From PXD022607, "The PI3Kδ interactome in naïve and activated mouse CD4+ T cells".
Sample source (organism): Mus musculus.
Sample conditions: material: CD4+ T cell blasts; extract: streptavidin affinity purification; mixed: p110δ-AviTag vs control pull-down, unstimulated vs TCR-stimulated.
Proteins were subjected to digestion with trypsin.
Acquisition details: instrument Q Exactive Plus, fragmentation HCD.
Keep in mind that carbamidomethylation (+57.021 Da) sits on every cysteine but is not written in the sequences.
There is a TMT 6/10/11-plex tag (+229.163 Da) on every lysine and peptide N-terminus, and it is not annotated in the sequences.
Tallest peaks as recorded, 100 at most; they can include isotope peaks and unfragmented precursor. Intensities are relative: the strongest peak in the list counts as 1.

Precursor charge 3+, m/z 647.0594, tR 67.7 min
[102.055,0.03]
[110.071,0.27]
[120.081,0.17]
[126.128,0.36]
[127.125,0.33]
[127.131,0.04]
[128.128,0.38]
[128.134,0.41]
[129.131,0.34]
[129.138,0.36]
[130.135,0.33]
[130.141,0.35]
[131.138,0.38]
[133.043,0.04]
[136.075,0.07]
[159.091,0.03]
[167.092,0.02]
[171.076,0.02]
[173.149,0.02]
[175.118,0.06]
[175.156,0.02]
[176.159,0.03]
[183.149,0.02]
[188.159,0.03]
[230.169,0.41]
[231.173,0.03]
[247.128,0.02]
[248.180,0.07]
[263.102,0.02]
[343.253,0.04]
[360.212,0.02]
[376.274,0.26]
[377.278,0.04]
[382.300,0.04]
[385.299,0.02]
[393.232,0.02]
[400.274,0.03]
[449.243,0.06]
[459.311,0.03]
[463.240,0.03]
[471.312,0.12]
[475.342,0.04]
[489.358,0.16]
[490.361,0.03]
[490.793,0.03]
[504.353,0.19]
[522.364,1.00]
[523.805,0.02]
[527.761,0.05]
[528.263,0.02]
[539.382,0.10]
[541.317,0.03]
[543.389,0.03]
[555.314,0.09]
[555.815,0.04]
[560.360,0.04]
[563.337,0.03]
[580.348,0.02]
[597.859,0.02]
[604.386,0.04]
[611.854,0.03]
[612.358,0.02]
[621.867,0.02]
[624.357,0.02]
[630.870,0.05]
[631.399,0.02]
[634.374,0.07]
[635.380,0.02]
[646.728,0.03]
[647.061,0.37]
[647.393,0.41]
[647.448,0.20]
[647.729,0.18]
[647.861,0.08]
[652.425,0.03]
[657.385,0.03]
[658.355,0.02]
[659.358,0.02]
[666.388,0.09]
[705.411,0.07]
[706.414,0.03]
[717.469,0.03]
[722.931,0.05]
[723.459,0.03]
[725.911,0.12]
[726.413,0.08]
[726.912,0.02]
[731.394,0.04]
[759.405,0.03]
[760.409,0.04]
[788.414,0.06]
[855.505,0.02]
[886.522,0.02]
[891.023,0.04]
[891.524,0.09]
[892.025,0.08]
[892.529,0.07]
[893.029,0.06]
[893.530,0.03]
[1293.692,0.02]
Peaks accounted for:
  376.274 y(1) +K
  489.358 y(2) +I
  604.386 y(3) +D
  717.469 y(4) +L
  393.232 b(1) +Y
  490.793 b(4) 2+ +TKE
  555.314 b(5) 2+ +E
  611.854 b(6) 2+ +L
  725.911 b(8) 2+ +LD
  647.061 p 3+
  102.055 imm. E
  136.075 imm. Y
  230.169 cleaved tag
  126.128 tag reporter
  127.125 tag reporter
  127.131 tag reporter
  128.128 tag reporter
  128.134 tag reporter
  129.131 tag reporter
  129.138 tag reporter
  130.135 tag reporter
  130.141 tag reporter
  131.138 tag reporter
  231.173 cleaved tag isotope
  377.278 y(1) isotope
  490.361 y(2) isotope
  555.815 b(5) 2+ isotope
  612.358 b(6) 2+ isotope
  647.393 p 3+ isotope
  647.729 p 3+ 2nd isotope
  726.413 b(8) 2+ isotope
  726.912 b(8) 2+ 2nd isotope
Sequence: YTKEELLDIK - confident
PTMs: only the fixed ones | Formula: C81[13C]12H154N15[15N]3O25 | Matched intensity: 57% | Cleavages seen: 7 of 9 | Protein: Eukaryotic translation initiation factor 4E transporter (Eif4enif1, Q9EST3) | Organism: Mus musculus | Neutral mass: 1938.156 Da | Residues the ladder does not order: T2-E4